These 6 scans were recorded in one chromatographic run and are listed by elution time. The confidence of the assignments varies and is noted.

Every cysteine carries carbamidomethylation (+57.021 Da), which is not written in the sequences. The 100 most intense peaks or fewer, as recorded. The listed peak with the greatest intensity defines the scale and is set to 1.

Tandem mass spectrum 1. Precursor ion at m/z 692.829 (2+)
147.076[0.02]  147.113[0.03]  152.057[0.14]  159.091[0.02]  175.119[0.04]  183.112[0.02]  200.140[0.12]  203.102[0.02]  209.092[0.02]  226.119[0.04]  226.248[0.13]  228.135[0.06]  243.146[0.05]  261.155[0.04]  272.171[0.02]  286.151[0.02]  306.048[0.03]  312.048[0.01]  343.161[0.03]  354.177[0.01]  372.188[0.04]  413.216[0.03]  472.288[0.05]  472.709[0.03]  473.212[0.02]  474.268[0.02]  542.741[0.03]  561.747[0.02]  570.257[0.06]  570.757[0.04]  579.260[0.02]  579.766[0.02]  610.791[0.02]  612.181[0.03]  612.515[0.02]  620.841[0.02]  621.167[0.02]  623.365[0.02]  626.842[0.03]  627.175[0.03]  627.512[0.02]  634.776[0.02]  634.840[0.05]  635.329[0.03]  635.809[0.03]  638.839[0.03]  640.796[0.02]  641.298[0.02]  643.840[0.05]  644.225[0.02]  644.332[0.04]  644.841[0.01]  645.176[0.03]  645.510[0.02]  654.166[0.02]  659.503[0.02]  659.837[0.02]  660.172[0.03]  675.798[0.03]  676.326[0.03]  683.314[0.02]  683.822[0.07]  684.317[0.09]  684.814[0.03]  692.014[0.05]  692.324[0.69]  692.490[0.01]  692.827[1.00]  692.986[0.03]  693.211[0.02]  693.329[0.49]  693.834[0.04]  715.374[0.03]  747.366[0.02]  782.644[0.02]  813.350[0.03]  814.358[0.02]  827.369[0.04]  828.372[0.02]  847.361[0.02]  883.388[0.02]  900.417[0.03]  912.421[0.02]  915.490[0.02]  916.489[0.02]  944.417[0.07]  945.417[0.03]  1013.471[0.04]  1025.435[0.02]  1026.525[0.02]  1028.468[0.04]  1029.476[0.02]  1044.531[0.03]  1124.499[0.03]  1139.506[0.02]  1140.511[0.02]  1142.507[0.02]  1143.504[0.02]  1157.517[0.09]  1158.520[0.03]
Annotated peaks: [(175.119, "y1 +R"), (472.288, "y4 +PLS"), (813.350, "y7 +SSS[Phospho]"), (912.421, "y8 +V"), (1013.471, "y9 +T"), (1142.507, "y10 +E"), (635.809, "y11^2 +K"), (243.146, "b2 +NK"), (372.188, "b3 +E"), (715.374, "y7-98"), (915.490, "y9-98"), (1044.531, "y10-98"), (1124.499, "y10-18"), (226.119, "b2-17"), (354.177, "b3-18"), (643.840, "p-98^2"), (683.822, "p-18^2"), (684.317, "p-17^2"), (692.827, "p^2"), (684.814, "p-17^2 13C"), (693.329, "p^2 13C"), (693.834, "p^2 13C2"), (814.358, "y7 13C"), (916.489, "y9-98 13C"), (1143.504, "y10 13C")]
Candidates, best first:
#1 NKETVSSS[Phospho]PLSR [0.70]
#2 NKETVS[Phospho]SSPLSR [0.15]
#3 NKETVSS[Phospho]SPLSR [0.10]
The fragments leave the site open.

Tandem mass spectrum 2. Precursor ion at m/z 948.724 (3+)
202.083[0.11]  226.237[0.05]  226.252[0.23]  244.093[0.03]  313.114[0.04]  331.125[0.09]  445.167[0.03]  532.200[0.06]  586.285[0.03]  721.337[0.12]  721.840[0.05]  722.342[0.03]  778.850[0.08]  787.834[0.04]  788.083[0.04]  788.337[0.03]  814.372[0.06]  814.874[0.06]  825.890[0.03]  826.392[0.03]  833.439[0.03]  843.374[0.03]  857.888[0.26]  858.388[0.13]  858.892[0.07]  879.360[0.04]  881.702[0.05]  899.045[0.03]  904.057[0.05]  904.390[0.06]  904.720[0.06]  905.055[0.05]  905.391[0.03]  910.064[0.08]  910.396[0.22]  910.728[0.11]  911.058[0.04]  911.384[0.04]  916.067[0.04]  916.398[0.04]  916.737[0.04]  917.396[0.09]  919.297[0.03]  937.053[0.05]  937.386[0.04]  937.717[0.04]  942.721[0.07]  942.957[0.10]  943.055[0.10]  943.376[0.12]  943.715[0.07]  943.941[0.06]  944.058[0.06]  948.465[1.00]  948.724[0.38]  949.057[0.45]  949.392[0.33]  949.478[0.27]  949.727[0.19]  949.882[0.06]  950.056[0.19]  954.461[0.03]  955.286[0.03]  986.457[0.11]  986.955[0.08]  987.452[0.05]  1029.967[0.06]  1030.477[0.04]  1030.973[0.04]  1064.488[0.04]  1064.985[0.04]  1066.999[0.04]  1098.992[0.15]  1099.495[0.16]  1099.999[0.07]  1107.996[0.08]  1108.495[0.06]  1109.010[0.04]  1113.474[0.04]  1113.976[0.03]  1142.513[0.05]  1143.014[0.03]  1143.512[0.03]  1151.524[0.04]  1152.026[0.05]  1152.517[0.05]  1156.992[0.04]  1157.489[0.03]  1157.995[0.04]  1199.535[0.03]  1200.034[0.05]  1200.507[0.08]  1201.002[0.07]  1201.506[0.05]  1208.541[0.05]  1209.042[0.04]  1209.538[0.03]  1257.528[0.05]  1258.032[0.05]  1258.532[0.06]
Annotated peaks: [(721.337, "y13^2"), (778.850, "y14^2 +D"), (814.372, "y15^2 +A"), (857.888, "y16^2 +S"), (986.457, "y19^2 +SGL"), (1029.967, "y20^2 +S"), (1113.474, "y21^2 +S[Phospho]"), (1156.992, "y22^2 +S"), (1200.507, "y23^2 +S"), (1257.528, "y24^2 +N"), (881.702, "y25^3 +E"), (202.083, "b2 +NS"), (331.125, "b3 +E"), (445.167, "b4 +N"), (532.200, "b5 +S"), (825.890, "y16-64^2"), (954.461, "y19-64^2"), (1064.488, "y21-98^2"), (1107.996, "y22-98^2"), (1151.524, "y23-98^2"), (1208.541, "y24-98^2"), (313.114, "b3-18"), (916.067, "p-98^3"), (942.721, "p-18^3"), (948.724, "p^3"), (244.093, "internal EN"), (721.840, "y13^2 13C"), (722.342, "y13^2 13C2"), (814.874, "y15^2 13C"), (826.392, "y16-64^2 13C"), (858.388, "y16^2 13C"), (858.892, "y16^2 13C2"), (916.398, "p-98^3 13C"), (916.737, "p-98^3 13C2"), (943.055, "p-18^3 13C"), (949.057, "p^3 13C"), (949.392, "p^3 13C2"), (949.727, "p^3 13C3"), (986.955, "y19^2 13C"), (987.452, "y19^2 13C2"), (1030.477, "y20^2 13C"), (1030.973, "y20^2 13C2"), (1064.985, "y21-98^2 13C"), (1108.495, "y22-98^2 13C"), (1113.976, "y21^2 13C"), (1152.026, "y23-98^2 13C"), (1157.489, "y22^2 13C"), (1157.995, "y22^2 13C2"), (1201.002, "y23^2 13C"), (1201.506, "y23^2 13C2"), (1209.042, "y24-98^2 13C"), (1209.538, "y24-98^2 13C2"), (1258.032, "y24^2 13C"), (1258.532, "y24^2 13C2")]
Candidates, best first:
#1 NSENSSS[Phospho]SSGLSADSTNRPTTSM[Oxidation]TSSR [0.80]
#2 NSENSSSS[Phospho]SGLSADSTNRPTTSM[Oxidation]TSSR [0.10]
The fragments leave the site open.

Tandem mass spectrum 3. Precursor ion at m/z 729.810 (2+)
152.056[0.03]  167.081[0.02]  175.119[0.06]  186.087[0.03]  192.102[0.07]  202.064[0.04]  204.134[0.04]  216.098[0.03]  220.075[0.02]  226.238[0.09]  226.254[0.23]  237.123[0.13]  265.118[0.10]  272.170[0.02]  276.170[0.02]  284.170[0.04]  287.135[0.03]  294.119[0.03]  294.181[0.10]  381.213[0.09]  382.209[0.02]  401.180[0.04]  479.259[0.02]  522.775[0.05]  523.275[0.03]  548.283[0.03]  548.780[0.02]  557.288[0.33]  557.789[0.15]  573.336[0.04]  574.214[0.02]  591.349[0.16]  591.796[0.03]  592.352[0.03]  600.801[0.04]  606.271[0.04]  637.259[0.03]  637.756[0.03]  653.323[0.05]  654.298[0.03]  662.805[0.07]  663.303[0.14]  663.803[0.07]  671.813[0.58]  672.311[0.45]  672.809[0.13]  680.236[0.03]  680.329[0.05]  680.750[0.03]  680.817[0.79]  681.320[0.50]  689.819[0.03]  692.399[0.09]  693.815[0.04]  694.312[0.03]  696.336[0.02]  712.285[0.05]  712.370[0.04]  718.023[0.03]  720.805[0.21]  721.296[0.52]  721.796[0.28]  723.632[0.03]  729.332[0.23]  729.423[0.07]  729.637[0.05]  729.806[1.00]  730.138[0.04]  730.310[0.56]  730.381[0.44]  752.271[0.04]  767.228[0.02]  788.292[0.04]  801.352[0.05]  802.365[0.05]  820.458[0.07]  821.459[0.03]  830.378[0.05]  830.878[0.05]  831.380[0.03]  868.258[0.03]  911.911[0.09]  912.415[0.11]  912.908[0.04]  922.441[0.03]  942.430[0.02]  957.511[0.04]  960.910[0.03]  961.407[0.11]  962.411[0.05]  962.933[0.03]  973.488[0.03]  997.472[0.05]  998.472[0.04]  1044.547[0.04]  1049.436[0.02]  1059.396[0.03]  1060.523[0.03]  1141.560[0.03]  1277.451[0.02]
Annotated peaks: [(294.181, "y2 +FK"), (381.213, "y3 +S"), (591.349, "y5 +PL"), (692.399, "y6 +T"), (820.458, "y7 +Q"), (957.511, "y8 +H"), (479.259, "y8^2"), (1044.547, "y9 +S"), (522.775, "y9^2"), (606.271, "y10^2 +S[Phospho]"), (767.228, "b6"), (868.258, "b7 +T"), (276.170, "y2-18"), (573.336, "y5-18"), (557.288, "y10-98^2"), (600.801, "y11-98^2"), (574.214, "b10-18^2"), (220.075, "a2"), (680.817, "p-98^2"), (720.805, "p-18^2"), (721.296, "p-17^2"), (729.806, "p^2"), (523.275, "y9^2 13C"), (557.789, "y10-98^2 13C"), (592.352, "y5 13C"), (681.320, "p-98^2 13C"), (721.796, "p-17^2 13C"), (730.310, "p^2 13C"), (821.459, "y7 13C")]
Candidates, best first:
#1 CSS[Phospho]SHQTPLSFK [0.95]
Elemental formula: C58H92N17O23PS

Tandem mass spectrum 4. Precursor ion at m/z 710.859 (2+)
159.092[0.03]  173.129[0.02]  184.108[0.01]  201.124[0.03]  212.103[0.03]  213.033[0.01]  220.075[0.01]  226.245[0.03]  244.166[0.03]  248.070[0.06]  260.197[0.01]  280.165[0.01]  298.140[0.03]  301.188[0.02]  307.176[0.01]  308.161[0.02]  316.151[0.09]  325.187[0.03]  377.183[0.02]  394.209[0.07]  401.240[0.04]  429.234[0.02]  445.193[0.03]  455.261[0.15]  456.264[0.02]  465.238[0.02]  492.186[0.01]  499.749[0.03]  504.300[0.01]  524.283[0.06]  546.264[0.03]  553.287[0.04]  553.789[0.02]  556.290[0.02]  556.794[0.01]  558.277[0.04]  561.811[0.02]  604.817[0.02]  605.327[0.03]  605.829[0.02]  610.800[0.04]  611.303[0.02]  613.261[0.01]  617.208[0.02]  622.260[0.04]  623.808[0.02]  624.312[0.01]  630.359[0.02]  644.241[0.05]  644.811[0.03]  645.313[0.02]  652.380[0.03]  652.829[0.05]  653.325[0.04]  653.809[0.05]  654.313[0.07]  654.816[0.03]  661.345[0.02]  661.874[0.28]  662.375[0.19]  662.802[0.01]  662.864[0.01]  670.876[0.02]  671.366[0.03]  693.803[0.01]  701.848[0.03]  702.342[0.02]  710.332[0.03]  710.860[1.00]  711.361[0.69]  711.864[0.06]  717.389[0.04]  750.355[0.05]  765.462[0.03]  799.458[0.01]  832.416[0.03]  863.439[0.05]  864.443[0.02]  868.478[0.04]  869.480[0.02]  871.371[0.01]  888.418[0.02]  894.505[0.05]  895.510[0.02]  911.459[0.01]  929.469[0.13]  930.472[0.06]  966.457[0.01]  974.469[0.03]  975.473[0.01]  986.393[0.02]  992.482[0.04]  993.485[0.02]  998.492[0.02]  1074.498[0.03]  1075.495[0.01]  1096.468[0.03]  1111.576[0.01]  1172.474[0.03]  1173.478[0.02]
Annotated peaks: [(244.166, "y2 +PK"), (301.188, "y3 +G"), (455.261, "y5 +PG"), (622.260, "y6 +S[Phospho]"), (750.355, "y7 +K"), (863.439, "y8 +L"), (992.482, "y9 +E"), (553.287, "y10^2 +I"), (610.800, "y11^2 +D"), (654.313, "y12^2 +S"), (201.124, "b2 +LS"), (316.151, "b3 +D"), (429.234, "b4 +I"), (558.277, "b5 +E"), (671.366, "b6 +L"), (799.458, "b7 +K"), (966.457, "b8 +S[Phospho]"), (524.283, "y6-98"), (652.380, "y7-98"), (765.462, "y8-98"), (894.505, "y9-98"), (974.469, "y9-18"), (504.300, "y10-98^2"), (561.811, "y11-98^2"), (605.327, "y12-98^2"), (298.140, "b3-18"), (868.478, "b8-98"), (173.129, "a2"), (401.240, "a4"), (661.874, "p-98^2"), (701.848, "p-18^2"), (710.860, "p^2"), (212.103, "internal PGG"), (445.193, "internal SDIE"), (456.264, "y5 13C"), (553.789, "y10^2 13C"), (605.829, "y12-98^2 13C"), (611.303, "y11^2 13C"), (654.816, "y12^2 13C"), (662.375, "p-98^2 13C"), (711.361, "p^2 13C"), (711.864, "p^2 13C2"), (864.443, "y8 13C"), (869.480, "b8-98 13C"), (895.510, "y9-98 13C"), (975.473, "y9-18 13C"), (993.485, "y9 13C")]
Candidates, best first:
#1 LSDIELKS[Phospho]PGGPK [0.99]
Elemental formula: C59H102N15O23P

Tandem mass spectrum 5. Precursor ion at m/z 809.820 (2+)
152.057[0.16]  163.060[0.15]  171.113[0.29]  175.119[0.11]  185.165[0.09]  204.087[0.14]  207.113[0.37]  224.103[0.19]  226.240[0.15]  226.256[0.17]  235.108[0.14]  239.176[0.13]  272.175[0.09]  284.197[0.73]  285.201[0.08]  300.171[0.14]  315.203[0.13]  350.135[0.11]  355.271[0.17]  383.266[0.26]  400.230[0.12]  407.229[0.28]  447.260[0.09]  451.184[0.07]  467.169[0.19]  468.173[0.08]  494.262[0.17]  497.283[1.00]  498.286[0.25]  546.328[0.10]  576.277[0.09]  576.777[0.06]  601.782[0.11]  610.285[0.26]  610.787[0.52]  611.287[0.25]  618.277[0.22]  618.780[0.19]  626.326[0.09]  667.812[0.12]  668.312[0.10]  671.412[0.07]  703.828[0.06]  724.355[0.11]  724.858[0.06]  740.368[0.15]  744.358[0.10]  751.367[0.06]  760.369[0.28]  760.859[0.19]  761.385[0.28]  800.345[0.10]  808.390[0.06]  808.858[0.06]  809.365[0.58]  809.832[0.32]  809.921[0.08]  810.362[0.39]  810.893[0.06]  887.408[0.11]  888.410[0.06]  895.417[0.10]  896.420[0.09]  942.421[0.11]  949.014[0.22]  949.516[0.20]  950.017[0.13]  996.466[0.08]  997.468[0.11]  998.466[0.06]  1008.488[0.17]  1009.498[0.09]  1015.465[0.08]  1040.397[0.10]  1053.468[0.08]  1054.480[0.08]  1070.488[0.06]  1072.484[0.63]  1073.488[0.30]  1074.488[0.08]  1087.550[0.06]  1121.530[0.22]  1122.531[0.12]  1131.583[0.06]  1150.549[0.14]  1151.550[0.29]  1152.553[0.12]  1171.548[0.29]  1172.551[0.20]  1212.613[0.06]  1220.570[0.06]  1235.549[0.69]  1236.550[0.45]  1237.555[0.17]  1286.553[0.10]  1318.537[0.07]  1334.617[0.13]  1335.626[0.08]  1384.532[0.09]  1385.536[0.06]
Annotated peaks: [(407.229, "y3 +PYK"), (494.262, "y4 +S"), (744.358, "y6 +SY"), (1040.397, "y8 +S[Phospho]E"), (1384.532, "y11 +DTQ"), (235.108, "b2 +SF"), (350.135, "b3 +D"), (451.184, "b4 +T"), (942.421, "y8-98"), (1070.488, "y9-98"), (1286.553, "y11-98"), (207.113, "a2"), (1385.536, "y11 13C")]
Candidates, best first:
#1 SFDTQS[Phospho]ESYSPYK [0.99]
Elemental formula: C68H96N15O29P
Likely interfering peptide: VALVYGQM[Oxidation]NEPPGAR, charge 2, m/z 809.41; its peaks: b2 171.113, y1 175.119, b3 284.197, b4 383.266, y4 400.230, y5 497.283, b5 546.328, y6 626.326, y7 740.368, y8 887.408, y9 1015.465, y10 1072.484, b10 1121.530, y11 1235.549, y12 1334.617

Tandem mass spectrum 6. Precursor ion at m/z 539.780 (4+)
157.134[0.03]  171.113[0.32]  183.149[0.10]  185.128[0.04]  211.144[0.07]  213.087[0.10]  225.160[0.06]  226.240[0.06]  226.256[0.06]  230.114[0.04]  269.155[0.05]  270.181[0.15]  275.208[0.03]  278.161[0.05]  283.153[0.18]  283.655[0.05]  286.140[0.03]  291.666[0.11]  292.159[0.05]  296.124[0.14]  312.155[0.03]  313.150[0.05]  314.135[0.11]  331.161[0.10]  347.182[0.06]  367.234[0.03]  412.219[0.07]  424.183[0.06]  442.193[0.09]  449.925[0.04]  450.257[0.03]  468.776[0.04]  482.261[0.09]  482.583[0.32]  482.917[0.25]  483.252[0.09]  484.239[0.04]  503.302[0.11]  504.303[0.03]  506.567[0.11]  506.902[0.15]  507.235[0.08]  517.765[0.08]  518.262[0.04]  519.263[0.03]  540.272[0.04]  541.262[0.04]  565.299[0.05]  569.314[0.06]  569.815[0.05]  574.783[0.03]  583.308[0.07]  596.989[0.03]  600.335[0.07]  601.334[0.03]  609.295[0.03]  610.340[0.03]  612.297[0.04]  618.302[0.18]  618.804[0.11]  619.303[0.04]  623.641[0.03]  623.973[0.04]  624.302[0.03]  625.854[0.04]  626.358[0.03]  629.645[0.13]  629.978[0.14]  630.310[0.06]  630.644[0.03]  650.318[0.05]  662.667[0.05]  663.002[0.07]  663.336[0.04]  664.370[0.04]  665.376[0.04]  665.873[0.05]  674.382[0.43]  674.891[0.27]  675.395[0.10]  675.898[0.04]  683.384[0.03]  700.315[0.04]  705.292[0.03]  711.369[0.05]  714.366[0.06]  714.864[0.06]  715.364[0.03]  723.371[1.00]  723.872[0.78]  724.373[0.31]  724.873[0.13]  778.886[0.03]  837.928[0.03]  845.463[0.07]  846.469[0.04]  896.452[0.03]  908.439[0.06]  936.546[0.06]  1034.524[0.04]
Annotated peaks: [(275.208, "y2 +KK"), (503.302, "y4 +PM"), (1034.524, "y8"), (517.765, "y8^2"), (574.783, "y9^2 +N"), (618.302, "y10^2 +S"), (723.371, "y12^2 +PL"), (482.583, "y12^3"), (837.928, "y14^2 +TQ"), (629.645, "y16^3 +PD"), (662.667, "y17^3 +V"), (171.113, "b2 +VA"), (270.181, "b3 +V"), (367.234, "b4 +P"), (482.261, "b5 +D"), (583.308, "b6 +T"), (711.369, "b7 +Q"), (936.546, "y8-98"), (468.776, "y8-98^2"), (569.314, "y10-98^2"), (609.295, "y10-18^2"), (625.854, "y11-98^2"), (674.382, "y12-98^2"), (714.366, "y12-18^2"), (714.864, "y12-17^2"), (778.886, "y13-17^2"), (565.299, "b6-18"), (183.149, "internal PL-28"), (211.144, "internal PL"), (213.087, "internal PD"), (230.114, "internal TQ"), (296.124, "internal PDT-18"), (312.155, "internal VPD"), (314.135, "internal PDT"), (412.219, "internal PLSN"), (442.193, "internal PDTQ"), (482.917, "y12^3 13C"), (483.252, "y12^3 13C2"), (504.303, "y4 13C"), (518.262, "y8^2 13C"), (569.815, "y10-98^2 13C"), (618.804, "y10^2 13C"), (619.303, "y10^2 13C2"), (626.358, "y11-98^2 13C"), (629.978, "y16^3 13C"), (630.310, "y16^3 13C2"), (630.644, "y16^3 13C3"), (663.002, "y17^3 13C"), (663.336, "y17^3 13C2"), (715.364, "y12-17^2 13C"), (723.872, "y12^2 13C"), (724.373, "y12^2 13C2"), (724.873, "y12^2 13C3")]
Candidates, best first:
#1 VAVPDTQPLSNPPRT[Phospho]PMKK [0.99]
Elemental formula: C91H155N26O30PS | Organism: Arabidopsis thaliana

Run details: The sample material stems from Arabidopsis thaliana. Experimental condition: strain: Col-0; genotype: wild type; material: shoot; treatment: abscisic acid (ABA); dose: 50 µM; time: 90 min; extract: phosphopeptide enrichment (HAMMOC). Protease: trypsin. Spectra were recorded on Q Exactive using HCD fragmentation.